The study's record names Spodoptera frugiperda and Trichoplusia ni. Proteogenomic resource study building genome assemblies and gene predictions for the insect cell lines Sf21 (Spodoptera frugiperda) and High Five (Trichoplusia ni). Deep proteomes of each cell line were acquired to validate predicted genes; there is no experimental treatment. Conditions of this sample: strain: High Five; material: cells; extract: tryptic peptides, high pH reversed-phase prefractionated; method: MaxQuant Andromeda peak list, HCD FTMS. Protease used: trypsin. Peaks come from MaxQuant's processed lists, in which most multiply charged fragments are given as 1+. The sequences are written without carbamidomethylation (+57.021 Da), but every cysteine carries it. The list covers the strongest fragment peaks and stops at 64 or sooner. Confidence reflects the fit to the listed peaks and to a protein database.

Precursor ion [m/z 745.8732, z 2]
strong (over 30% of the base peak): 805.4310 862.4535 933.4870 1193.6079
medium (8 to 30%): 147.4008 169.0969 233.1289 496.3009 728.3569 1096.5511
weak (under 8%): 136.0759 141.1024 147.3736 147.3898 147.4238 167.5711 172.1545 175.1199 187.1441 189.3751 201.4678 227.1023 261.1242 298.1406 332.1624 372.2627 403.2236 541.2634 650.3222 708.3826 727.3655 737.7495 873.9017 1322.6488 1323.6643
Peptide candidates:
1) APEPYAGPPDLAHR 99%
Modifications: none | Elemental formula: C67H99N19O20 | Precursor error: +0.3 ppm | Matched intensity: 80% | Backbone bonds with an ion: 9 of 13 | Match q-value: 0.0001 | Protein match: Tuberin (LOC113508080, A0A7E5X383) | Location: 1841-1854 | Organism: Trichoplusia ni | Neutral mass: 1489.732 Da | Residues the ladder does not order: A1-P2, P9-D10, L11-H13
What each peak is: 136.0759: imm. Y | 141.1024: a2+ | 169.0969: b2+ | 175.1199: y1+ | 227.1023: internal-PE | 233.1289: internal-PY-CO | 261.1242: internal-PY | 298.1406: b3+ | 332.1624: internal-PYA | 403.2236: y7++ | 496.3009: y4+ | 708.3826: y6+ | 805.4310: y7+ | 862.4535: y8+ | 933.4870: y9+ | 1096.5511: y10+ | 1193.6079: y11+ | 1322.6488: y12+